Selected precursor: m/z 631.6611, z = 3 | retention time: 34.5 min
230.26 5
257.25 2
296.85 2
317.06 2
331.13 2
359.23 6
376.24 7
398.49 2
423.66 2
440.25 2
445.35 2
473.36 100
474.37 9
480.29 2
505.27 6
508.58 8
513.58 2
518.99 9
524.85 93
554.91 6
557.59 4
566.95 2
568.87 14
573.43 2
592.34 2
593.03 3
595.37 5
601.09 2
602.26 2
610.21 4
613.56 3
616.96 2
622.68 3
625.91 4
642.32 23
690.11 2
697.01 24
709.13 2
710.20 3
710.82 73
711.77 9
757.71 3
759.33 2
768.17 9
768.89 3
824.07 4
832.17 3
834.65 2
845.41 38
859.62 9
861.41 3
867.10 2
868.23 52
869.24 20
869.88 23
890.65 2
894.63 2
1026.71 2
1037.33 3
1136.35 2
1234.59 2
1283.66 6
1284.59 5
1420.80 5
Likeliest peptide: (tmt)-ENPC(cam)DAVVFHPK(tmt) plus a sodium ion in place of a proton (+21.982 Da), site not determined
Estimated confidence: high
Taxon: Mus musculus | Measured neutral mass: 1891.961 Da
Ions assigned: {"y1": 376.24, "y7": 1026.71, "y11^2": 768.17, "b1": 359.23, "b7^2": 518.99, "b8^2": 568.87, "b9": 1283.66, "b9^2": 642.32, "a2": 445.35, "y2 or b2": 473.36, "y10^2 or b10^2": 710.82, "b9 iso1": 1284.59}

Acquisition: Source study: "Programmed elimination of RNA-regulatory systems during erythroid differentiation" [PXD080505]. Species listed for the study: Homo sapiens and Mus musculus. Experimental condition: material: sorted blood reticulocytes; method: TMT multiplexed, SPS-MS3 with FAIMS; fraction: BPRP fraction 02. Proteolysis: trypsin. Fragmentation was carried out by CID. Fragments were measured at unit resolution, so match them within 0.5 m/z.